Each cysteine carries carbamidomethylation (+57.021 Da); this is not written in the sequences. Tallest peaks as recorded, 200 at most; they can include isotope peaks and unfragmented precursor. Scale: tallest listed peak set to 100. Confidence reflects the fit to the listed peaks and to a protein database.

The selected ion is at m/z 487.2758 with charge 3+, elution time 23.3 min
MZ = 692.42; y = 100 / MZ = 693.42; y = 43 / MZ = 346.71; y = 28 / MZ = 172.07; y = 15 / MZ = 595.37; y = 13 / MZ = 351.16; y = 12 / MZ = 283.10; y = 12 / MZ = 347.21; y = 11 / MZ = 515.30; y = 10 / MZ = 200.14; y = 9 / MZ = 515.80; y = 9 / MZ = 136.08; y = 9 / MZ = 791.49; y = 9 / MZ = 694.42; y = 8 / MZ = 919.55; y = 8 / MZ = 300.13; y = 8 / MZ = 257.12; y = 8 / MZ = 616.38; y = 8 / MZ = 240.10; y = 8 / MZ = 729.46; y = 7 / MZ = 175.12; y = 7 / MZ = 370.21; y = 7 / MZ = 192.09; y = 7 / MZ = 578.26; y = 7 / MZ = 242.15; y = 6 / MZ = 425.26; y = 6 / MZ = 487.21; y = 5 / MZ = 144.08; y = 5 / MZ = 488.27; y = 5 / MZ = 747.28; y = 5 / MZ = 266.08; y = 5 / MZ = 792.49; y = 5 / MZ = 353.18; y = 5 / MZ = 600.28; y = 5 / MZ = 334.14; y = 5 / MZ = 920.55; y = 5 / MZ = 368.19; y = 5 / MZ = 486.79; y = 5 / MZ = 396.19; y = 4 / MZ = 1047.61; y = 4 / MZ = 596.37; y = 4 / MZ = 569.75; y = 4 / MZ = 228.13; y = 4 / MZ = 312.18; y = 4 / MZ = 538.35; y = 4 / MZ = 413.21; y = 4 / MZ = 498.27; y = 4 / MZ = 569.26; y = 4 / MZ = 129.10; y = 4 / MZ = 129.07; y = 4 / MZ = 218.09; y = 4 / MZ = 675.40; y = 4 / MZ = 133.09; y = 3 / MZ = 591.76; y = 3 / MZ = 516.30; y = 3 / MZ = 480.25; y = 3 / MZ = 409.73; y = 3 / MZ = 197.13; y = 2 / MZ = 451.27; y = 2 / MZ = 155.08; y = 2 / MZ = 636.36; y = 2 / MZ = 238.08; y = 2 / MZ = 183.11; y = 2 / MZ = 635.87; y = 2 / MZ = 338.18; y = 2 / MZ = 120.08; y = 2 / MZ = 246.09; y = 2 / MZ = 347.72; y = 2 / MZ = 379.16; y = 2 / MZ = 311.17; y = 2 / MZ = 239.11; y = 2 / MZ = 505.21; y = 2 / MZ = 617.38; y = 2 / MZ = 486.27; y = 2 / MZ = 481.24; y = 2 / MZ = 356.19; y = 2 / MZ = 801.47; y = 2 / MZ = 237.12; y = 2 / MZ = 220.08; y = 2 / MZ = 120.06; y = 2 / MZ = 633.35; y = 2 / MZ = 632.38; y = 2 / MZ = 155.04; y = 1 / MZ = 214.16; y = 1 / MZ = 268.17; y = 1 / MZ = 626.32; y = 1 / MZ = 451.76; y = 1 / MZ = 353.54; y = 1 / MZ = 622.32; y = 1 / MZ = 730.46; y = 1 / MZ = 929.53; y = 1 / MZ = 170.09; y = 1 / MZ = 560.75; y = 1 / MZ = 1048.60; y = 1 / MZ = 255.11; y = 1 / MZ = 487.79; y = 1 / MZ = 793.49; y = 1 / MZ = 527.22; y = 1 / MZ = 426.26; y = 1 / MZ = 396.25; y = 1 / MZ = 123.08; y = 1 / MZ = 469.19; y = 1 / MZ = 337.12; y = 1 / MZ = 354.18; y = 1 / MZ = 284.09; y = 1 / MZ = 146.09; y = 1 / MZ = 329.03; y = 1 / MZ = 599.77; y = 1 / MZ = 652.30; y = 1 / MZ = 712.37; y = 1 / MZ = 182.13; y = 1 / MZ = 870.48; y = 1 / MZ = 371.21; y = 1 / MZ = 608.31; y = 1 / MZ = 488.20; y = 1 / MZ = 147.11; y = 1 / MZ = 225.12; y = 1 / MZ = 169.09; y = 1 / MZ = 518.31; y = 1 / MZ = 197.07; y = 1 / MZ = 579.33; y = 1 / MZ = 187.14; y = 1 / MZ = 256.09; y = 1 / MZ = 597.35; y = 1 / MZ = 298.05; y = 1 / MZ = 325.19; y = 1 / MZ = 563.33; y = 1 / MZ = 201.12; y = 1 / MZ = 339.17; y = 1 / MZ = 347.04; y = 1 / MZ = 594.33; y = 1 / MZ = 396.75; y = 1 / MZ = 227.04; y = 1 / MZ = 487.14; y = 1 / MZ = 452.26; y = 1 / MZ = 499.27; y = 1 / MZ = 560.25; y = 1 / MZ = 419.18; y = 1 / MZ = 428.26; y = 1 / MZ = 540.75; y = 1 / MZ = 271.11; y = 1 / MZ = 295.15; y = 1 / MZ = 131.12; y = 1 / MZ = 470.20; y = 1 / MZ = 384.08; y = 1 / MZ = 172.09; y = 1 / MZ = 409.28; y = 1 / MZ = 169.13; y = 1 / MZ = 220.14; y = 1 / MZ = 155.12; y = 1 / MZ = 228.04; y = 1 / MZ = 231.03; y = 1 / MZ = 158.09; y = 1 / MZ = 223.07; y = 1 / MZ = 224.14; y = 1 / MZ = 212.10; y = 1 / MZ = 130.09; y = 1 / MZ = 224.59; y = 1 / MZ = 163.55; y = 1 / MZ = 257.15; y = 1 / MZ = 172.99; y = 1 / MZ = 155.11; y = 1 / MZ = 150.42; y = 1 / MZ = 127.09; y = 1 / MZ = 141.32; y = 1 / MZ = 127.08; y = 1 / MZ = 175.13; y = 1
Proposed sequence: [Carbamyl]-QQLQQVPGLLHR (0.99)
Mods: carbamylation on the N-terminus | Elemental formula: C63H106N22O18 | Calculated monoisotopic mass: 1458.8055 Da | Share of listed intensity explained: 59% | From protein: Tubulin--tyrosine ligase-like protein 12 (TTLL12, Q14166) | Location: 133-144 | Organism: Homo sapiens | Measured neutral mass: 1458.806 Da
Fragment assignments: y1 (175.12), y2 (312.18), y3 (425.26), y4 (538.35), y5 (595.37), y6 (692.42), y6^2 (346.71), y7 (791.49), y7^2 (396.25), y8 (919.55), y9 (1047.61), b1 (172.07), b2 (300.13), b3 (413.21), y1-17 (158.09), y2-17 (295.15), y6-17 (675.40), y8-17^2 (451.76), y11-17^2 (636.36), b2-17 (283.10), b3-17 (396.19), b5-17 (652.30), a1 (144.08), int(PG-28) (127.09), int(PG) (155.08), int(VP-28) (169.13), int(VP) (197.13), int(QV-28) (200.14), int(QL-28) (214.16), int(QV) (228.13), int(QL) (242.15), int(QQ) (257.12), int(PGL) (268.17), int(QVP) (325.19), int(QQV) (356.19), int(QLQ) (370.21), int(QLQQ) (498.27), int(PGLLH) (518.31), y6^2 isotope (347.21), y6^2 2nd isotope (347.72), int(QLQ) isotope (371.21), y7^2 isotope (396.75), y3 isotope (426.26), y8-17^2 isotope (452.26), y5 isotope (596.37), y6 isotope (693.42), y6 2nd isotope (694.42), y7 isotope (792.49), y7 2nd isotope (793.49), y8 isotope (920.55), y9 isotope (1048.60)

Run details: Sample organism: Homo sapiens. Sample details: run type: fraction series; strain: HEK293; material: cells; fraction: 18. Protease used: trypsin. Which fragmentation method? HCD.